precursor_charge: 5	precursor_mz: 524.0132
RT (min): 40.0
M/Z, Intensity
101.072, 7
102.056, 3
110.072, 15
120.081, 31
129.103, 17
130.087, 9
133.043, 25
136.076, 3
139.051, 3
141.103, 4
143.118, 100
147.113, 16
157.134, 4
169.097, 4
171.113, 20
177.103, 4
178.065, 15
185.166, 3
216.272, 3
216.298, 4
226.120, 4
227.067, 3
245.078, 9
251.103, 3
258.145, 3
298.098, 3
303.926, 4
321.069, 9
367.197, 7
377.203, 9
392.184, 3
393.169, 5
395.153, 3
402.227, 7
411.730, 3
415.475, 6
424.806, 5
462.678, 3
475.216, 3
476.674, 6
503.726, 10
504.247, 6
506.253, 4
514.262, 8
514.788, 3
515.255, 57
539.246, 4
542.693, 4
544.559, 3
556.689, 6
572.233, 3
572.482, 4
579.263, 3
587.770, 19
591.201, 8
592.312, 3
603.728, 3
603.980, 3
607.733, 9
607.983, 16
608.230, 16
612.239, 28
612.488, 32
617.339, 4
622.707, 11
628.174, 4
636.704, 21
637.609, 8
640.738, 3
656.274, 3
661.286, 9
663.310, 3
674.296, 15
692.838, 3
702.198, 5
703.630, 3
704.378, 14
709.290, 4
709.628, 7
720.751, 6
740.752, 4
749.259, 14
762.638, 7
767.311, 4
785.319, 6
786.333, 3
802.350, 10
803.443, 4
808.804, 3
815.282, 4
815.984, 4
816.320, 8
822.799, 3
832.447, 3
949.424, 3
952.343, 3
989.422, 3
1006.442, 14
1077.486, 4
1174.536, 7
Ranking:
1. AVC(cam)C(cam)EDHIHC(cam)C(cam)PAGFQC(cam)HTEK | very strong
Mods: carbamidomethylation on C3, carbamidomethylation on C4, carbamidomethylation on C10, carbamidomethylation on C11 and carbamidomethylation on C17 | Monoisotopic mass: 2615.0232 Da | Error: +2.4 ppm | Matched intensity: 47% | Backbone bonds with an ion: 13 of 20 | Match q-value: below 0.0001 | Species: Mus musculus | Neutral mass: 2615.030 Da
Peak annotations: a2 = 143.118, immonium F = 120.081, immonium C(cam) = 133.043, b2 = 171.113, y10(2+) = 587.770, y1-18 = 129.103, y1 = 147.113, y5 = 674.296, immonium H = 110.072, y8 = 1006.442, y8(2+) = 503.726, y6 = 802.350, y1-17 = 130.087, y3 = 377.203, y4 = 514.262, y13(2+) = 816.320, y18(3+) = 762.638, y17(3+) iso1 = 709.628, immonium Q = 101.072, y10 = 1174.536, y6-17 = 785.319, y6-17(2+) = 393.169, int(PAG) = 226.120, y17(3+) = 709.290, y9(2+) = 539.246, y9 = 1077.486, y19(3+) = 815.984, y13(3+) = 544.559, y7(2+) = 475.216, y10-17(2+) = 579.263, y10(3+) = 392.184, y8-17 = 989.422, y2-18 = 258.145, immonium E = 102.056, y5-18 = 656.274, y7 = 949.424

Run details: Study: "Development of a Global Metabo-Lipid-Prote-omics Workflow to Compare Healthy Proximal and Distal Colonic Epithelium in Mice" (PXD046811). Species: Mus musculus. The sample: genotype: wild type; health: healthy. Digest: trypsin. Precursors were fragmented using HCD; instrument: Q Exactive HF-X.